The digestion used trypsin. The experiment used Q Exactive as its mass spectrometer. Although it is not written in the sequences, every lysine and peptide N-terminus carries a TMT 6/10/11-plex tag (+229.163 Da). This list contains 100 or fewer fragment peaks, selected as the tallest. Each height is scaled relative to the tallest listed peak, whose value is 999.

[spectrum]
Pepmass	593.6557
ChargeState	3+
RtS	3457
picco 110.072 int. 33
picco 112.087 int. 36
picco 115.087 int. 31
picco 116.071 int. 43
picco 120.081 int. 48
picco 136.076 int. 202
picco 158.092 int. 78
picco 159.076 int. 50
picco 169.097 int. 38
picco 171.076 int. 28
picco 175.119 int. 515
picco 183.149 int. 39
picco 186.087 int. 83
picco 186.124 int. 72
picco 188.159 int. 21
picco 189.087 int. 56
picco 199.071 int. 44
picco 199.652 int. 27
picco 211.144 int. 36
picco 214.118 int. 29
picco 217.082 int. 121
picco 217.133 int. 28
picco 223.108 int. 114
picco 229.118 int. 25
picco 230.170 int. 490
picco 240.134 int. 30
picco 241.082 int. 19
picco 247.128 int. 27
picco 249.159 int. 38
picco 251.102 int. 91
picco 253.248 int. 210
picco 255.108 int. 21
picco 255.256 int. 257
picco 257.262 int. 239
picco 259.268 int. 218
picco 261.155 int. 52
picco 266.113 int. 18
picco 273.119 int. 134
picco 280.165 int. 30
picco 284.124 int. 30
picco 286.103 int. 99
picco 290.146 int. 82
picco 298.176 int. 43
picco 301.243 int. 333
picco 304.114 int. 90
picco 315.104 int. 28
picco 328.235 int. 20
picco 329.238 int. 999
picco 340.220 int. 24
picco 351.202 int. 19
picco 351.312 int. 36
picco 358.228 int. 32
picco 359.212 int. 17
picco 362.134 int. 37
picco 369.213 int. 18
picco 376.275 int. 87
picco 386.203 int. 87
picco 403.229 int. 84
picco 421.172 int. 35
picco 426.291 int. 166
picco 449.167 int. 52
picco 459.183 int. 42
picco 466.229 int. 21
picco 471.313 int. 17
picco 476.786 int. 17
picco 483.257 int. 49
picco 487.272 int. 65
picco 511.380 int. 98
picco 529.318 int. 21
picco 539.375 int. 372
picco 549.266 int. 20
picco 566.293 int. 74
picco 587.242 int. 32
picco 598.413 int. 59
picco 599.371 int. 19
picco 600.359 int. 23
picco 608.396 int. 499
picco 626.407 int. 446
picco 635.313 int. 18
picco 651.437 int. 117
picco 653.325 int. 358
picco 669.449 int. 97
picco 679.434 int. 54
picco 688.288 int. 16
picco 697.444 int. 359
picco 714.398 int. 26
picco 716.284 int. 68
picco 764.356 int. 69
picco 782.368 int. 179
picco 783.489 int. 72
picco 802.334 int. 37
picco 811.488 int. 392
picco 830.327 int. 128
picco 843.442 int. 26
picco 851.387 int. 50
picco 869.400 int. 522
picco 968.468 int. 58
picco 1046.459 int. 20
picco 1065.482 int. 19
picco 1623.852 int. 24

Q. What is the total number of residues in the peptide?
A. Residues: 14.

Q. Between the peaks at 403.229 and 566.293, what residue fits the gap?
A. Peak-to-peak difference 163.064; matches tyrosine (Y), residue mass 163.063.

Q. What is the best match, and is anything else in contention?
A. VPLSANVSESYLDR (0.99)

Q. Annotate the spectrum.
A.
112.087 → immonium R-NH3
136.076 → immonium Y
158.092 → y1-NH3
159.076 → internal SA
175.119 → y1
183.149 → internal PL-CO
186.087 → internal AN
186.124 → internal NV-CO
189.087 → internal SE-CO
199.071 → internal SE-H2O
211.144 → internal PL
214.118 → internal NV
217.082 → internal SE
223.108 → internal SY-CO
229.118 → internal LD
230.170 → cleaved tag
251.102 → internal SY
273.119 → y2-NH3
280.165 → internal PLS-H2O
286.103 → internal SES-H2O
290.146 → y2
298.176 → internal PLS
301.243 → a1
304.114 → internal SES
329.238 → b1
369.213 → internal PLSA
386.203 → y3-NH3
403.229 → y3
426.291 → b2
483.257 → internal PLSAN
511.380 → a3
539.375 → b3
549.266 → y4-NH3
566.293 → y4
598.413 → a4
608.396 → b4-H2O
626.407 → b4
635.313 → y5-H2O
653.325 → y5
669.449 → a5
679.434 → b5-H2O
697.444 → b5
764.356 → y6-H2O
782.368 → y6
783.489 → a6
811.488 → b6
851.387 → y7-H2O
869.400 → y7
968.468 → y8
1065.482 → y9-NH3

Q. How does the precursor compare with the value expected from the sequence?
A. m/z calculated: 593.6544. Resulting error: +2.2 ppm.

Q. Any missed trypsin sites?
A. Missed cleavages: none.

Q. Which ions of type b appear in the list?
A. b1, b2, b3, b4, b5 and b6.

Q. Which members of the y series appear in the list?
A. y1, y2, y3, y4, y5, y6, y7 and y8.